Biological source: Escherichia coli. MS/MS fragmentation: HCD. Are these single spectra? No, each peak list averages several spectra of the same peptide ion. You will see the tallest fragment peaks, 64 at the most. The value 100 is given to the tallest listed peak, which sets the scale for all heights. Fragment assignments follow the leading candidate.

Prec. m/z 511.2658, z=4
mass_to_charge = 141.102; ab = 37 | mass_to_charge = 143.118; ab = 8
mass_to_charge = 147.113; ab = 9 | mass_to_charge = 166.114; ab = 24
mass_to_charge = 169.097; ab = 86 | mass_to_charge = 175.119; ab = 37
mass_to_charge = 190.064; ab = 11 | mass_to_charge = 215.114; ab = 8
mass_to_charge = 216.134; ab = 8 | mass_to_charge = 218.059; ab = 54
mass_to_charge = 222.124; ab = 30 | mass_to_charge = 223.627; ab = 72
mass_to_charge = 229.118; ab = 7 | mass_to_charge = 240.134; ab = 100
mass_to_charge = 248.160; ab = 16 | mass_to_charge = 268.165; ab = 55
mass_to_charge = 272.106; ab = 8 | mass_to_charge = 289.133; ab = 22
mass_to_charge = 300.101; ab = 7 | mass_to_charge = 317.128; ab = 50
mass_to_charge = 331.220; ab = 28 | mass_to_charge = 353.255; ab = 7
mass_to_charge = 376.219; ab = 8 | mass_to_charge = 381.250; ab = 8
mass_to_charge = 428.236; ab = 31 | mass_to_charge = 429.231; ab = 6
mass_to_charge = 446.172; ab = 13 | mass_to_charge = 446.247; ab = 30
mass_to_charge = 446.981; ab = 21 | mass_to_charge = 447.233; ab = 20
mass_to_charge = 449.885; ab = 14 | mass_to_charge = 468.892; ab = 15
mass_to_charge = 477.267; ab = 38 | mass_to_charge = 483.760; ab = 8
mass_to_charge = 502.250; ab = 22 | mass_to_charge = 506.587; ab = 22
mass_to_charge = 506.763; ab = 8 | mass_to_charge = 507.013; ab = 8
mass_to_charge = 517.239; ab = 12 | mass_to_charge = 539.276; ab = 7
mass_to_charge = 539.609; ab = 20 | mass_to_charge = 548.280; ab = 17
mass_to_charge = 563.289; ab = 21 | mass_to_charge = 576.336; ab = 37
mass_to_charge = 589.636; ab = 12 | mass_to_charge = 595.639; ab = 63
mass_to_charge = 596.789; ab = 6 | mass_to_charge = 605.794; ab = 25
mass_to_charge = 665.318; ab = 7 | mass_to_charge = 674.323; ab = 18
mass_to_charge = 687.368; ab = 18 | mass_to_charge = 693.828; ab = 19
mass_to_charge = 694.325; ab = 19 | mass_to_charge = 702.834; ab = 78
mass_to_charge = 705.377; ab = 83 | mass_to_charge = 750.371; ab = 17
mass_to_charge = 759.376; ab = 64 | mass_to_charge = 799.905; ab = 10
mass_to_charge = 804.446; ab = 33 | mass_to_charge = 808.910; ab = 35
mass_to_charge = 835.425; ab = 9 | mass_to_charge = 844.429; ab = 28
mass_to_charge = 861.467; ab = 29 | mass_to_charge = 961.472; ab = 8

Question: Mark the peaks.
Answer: y2++ at 166.114 | b3-H2O++ at 169.097 | y1 at 175.119 | y3-NH3++ at 215.114 | internal SK at 216.134 | y3++ at 223.627 | b2-H2O at 240.134 | internal PAV at 268.165 | y2 at 331.220 | internal PAVL at 381.250 | y3-H2O at 428.236 | y3 at 446.247 | y16++++ at 446.981 | y16++++ M+1 at 447.233 | y11+++ at 449.885 | y12+++ at 468.892 | y8++ at 483.760 | y13+++ at 506.587 | prec-H2O++++ at 506.763 | prec-NH3++++ at 507.013 | y9-H2O++ at 539.276 | y14+++ at 539.609 | y9++ at 548.280 | y15+++ at 563.289 | y16+++ at 595.639 | y10-H2O++ at 596.789 | y10++ at 605.794 | y11-H2O++ at 665.318 | y11++ at 674.323 | y12-H2O++ at 693.828 | y12-NH3++ at 694.325 | y12++ at 702.834 | y13-H2O++ at 750.371 | y13++ at 759.376 | y14-H2O++ at 799.905 | y14++ at 808.910 | y15-H2O++ at 835.425 | y15++ at 844.429

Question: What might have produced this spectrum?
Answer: EKPAVLGHDEAAYSKN[Deamidated]RR, probability 99%